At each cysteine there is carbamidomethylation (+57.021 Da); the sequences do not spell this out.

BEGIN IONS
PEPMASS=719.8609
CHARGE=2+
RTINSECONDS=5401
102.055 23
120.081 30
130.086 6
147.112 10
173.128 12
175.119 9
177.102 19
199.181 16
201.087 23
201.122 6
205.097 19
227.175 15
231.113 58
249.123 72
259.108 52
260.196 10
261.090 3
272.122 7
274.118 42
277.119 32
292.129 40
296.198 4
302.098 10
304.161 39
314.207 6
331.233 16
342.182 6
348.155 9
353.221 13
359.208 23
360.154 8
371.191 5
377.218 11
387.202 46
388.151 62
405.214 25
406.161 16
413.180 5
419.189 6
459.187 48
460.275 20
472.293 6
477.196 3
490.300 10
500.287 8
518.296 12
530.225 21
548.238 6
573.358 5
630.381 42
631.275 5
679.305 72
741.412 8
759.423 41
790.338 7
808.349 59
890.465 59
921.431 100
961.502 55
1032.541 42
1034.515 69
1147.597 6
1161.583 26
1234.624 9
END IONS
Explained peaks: 175.119 (y1), 304.161 (y2), 419.189 (y3), 679.305 (y5), 808.349 (y6), 921.431 (y7), 1034.515 (y8), 1147.597 (y9), 1234.624 (y10), 205.097 (b2), 292.129 (b3), 405.214 (b4), 518.296 (b5), 790.338 (y6-H2O), 274.118 (b3-H2O), 387.202 (b4-H2O), 500.287 (b5-H2O), 177.102 (a2), 377.218 (a4), 490.300 (a5), 296.198 (internal-SII-H2O), 314.207 (internal-SII), 102.055 (Imm-E), 120.081 (Imm-F)
Suggested sequence: GFSIIIEPYDER (prob. 0.99)
Mods: none
Chemical formula: C66H99N15O21
Calculated monoisotopic mass: 1437.7140 Da
Precursor error: -4.7 ppm
Intensity explained: 43%
Bond coverage: 9 of 11
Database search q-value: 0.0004
Residues whose order the peaks leave open: G1-F2, P8-Y9

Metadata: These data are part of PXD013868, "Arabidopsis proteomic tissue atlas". Sample from Arabidopsis thaliana. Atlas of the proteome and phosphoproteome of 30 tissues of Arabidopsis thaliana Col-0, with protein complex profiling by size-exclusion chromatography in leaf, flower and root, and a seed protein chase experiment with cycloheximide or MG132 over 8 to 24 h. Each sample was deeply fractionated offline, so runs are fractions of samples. Sample details: strain: Columbia-0; genotype: wild type. Digestion: trypsin. Spectra were acquired by HCD fragmentation; the instrument was Q Exactive HF.